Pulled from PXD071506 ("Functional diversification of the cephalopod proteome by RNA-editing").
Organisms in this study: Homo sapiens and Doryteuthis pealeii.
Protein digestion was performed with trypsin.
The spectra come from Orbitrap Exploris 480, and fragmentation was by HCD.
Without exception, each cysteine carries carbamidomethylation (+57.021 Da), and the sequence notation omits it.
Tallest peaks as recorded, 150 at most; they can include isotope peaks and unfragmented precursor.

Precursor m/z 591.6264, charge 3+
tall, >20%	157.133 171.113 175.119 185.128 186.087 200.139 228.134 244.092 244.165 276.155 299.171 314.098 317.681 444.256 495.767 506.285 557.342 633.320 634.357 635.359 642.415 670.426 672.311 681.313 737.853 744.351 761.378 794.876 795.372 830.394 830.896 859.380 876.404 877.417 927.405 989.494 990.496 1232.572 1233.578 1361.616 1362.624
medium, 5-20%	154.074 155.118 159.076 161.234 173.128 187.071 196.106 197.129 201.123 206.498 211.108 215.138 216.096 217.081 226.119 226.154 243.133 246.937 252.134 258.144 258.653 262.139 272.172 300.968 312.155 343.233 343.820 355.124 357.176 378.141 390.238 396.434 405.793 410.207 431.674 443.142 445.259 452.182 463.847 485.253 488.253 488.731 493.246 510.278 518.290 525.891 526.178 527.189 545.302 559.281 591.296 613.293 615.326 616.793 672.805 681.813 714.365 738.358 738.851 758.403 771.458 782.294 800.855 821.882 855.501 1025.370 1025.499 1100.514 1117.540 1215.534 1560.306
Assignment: IANLEDQLDQDNKEK - 0.99
Chemical formula: C73H121N21O30; Monoisotopic mass: 1771.8588 Da; Precursor mass error: -0.8 ppm; Cleavages seen: 12 of 14; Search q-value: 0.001; From protein: Non-muscle myosin II heavy chain (Q8SWQ7); Location: 1824-1838; Order taken from the database: N12-K13, E14-K15
Fragment assignments:
* 157.133 = a2
* 876.404 = y7
* 185.128 = b2
* 299.171 = b3
* 1232.572 = y10
* 989.494 = y8
* 761.378 = y6
* 794.876 = y13²⁺
* 1361.616 = y11
* 737.853 = y12²⁺
* 1233.578 = y10 isotope
* 681.313 = y11²⁺
* 633.320 = y5
* 1362.624 = y11 isotope
* 795.372 = y13²⁺ isotope
* 830.896 = y14²⁺ isotope
* 990.496 = y8 isotope
* 276.155 = y2
* 830.394 = y14²⁺
* 672.311 = y11-H2O²⁺
* 859.380 = y7-NH3
* 744.351 = y6-NH3
* 616.793 = y10²⁺
* 559.281 = y9²⁺
* 738.358 = y12²⁺ isotope
* 1117.540 = y9
* 681.813 = y11²⁺ isotope
* 821.882 = y14-NH3²⁺
* 518.290 = y4
* 1100.514 = y9-NH3
* 258.144 = y2-H2O
* 357.176 = internal-NLE